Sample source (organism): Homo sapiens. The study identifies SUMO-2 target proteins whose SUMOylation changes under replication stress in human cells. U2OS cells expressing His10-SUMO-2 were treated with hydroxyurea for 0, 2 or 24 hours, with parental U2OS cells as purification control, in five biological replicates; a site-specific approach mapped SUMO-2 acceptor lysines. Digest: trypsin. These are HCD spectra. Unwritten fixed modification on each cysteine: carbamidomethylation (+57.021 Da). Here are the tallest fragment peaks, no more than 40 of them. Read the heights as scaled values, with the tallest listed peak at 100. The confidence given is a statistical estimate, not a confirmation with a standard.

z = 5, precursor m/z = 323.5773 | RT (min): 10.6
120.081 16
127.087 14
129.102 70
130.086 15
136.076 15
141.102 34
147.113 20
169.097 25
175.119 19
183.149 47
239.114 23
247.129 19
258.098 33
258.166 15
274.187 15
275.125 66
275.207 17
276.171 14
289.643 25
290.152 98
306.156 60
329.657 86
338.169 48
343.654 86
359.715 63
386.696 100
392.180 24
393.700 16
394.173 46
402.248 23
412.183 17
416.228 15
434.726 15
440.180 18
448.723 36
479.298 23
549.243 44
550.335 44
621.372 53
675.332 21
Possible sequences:
1) HHHHHPLPAAGFKK [very strong, 99%]
Mods: none; Chemical formula: C75H108N26O15; Calculated monoisotopic mass: 1612.8487 Da; Bonds covered: 11 of 13; From protein: 7SK snRNA methylphosphate capping enzyme (MEPCE, Q7L2J0); Position in protein: 395-408; Neutral mass: 1612.850 Da; Residues whose order the peaks leave open: G11-F12
Peak assignments: 147.113 [y1], 275.207 [y2], 479.298 [y4], 550.335 [y5], 621.372 [y6], 359.715 [y7^2], 275.125 [b2], 412.183 [b3], 549.243 [b4], 343.654 [b5^2], 392.180 [b6^2], 448.723 [b7^2], 129.102 [y1-H2O], 130.086 [y1-NH3], 394.173 [b3-H2O], 247.129 [a2], 141.102 [int. PA-CO], 169.097 [int. PA], 276.171 [int. FK], 120.081 [imm. F]